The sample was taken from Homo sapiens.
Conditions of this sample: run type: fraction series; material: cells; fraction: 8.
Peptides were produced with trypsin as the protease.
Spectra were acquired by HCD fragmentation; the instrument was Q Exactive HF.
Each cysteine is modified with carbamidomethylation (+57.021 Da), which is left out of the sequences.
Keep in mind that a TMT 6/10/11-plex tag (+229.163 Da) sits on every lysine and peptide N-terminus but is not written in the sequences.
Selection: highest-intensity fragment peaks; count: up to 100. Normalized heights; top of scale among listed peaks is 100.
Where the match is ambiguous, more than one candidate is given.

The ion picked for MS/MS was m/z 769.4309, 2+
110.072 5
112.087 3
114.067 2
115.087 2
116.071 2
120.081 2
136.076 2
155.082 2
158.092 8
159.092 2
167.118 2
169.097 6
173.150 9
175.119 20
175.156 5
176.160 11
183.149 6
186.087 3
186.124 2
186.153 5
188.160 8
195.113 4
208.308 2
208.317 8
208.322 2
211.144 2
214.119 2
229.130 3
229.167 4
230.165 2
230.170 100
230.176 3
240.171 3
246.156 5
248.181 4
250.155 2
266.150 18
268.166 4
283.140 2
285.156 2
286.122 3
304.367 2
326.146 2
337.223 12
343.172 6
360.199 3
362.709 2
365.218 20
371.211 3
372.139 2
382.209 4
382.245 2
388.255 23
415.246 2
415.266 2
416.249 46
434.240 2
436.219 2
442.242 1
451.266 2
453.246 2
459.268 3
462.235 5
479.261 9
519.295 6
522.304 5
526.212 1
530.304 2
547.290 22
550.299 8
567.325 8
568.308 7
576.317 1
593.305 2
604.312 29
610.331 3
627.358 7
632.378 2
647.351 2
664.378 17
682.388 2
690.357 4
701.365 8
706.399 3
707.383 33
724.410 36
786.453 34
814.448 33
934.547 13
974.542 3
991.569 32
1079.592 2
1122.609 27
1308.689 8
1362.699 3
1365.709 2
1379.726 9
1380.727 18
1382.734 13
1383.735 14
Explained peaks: 175.12: y1 | 246.16: y2 | 360.20: y3 | 459.27: y4 | 530.30: y5 | 627.36: y6 | 724.41: y7 | 362.71: y7 2+ | 934.55: y9 | 991.57: y10 | 1122.61: y11 | 416.25: b1 | 547.29: b2 | 604.31: b3 | 701.37: b4 | 814.45: b5 | 1079.59: b8 | 158.09: y1-NH3 | 229.13: y2-NH3 | 343.17: y3-NH3 | 442.24: y4-NH3 | 610.33: y6-NH3 | 707.38: y7-NH3 | 974.54: y10-NH3 | 388.26: a1 | 519.30: a2 | 576.32: a3 | 786.45: a5 | 155.08: internal GP | 167.12: internal PP-CO | 169.10: internal PA | 183.15: internal PI-CO | 186.09: internal NA | 186.12: internal VN-CO | 195.11: internal PP | 211.14: internal PI | 214.12: internal VN | 266.15: internal PPA | 268.17: internal GPI | 285.16: internal AVN | 286.12: internal MGP | 365.22: internal GPIP | 382.21: internal PAVN | 453.25: internal PAVNA | 479.26: internal PPAVN | 550.30: internal PPAVNA | 112.09: immonium R-NH3 | 159.09: immonium W | 230.17: cleaved tag
Peptide: WMGPIPPAVNAR - confident
PTMs: only the fixed ones; Molecular formula: C68[13C]4H113N18[15N]O16S; Monoisotopic mass: 1536.8438 Da; Error: +2.2 ppm; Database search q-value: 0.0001; Species: Homo sapiens; Observed mass: 1536.847 Da; Residues the ladder does not order: none